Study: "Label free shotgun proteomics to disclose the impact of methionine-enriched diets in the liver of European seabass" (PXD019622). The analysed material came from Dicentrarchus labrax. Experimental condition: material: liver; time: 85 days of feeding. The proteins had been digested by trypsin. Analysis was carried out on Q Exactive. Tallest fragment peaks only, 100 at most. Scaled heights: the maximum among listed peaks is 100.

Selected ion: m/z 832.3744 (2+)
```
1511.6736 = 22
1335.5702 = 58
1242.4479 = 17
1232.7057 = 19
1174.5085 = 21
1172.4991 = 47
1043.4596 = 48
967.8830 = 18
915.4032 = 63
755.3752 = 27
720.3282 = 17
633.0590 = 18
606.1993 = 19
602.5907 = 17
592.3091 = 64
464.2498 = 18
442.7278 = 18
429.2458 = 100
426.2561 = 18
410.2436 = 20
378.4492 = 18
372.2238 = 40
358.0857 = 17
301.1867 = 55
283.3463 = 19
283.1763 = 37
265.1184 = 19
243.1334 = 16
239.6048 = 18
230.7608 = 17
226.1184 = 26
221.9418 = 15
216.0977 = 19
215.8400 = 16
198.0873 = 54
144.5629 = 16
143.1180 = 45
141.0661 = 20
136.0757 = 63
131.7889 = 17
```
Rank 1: GTGIYEQC[+57.0215]YYGPQK 0.99
Mods: carbamidomethylation on C8
Chemical formula: C74H106N18O24S
Calculated monoisotopic mass: 1662.7348 Da
Share of listed intensity explained: 53%
Measured neutral mass: 1662.734 Da
Annotated peaks:
372.2238  y3
429.2458  y4
592.3091  y5
755.3752  y6
915.4032  y7
1043.4596  y8
1172.4991  y9
1335.5702  y10
216.0977  b3
141.0661  b2-H2O
198.0873  b3-H2O
226.1184  int(PQ)
136.0757  imm Y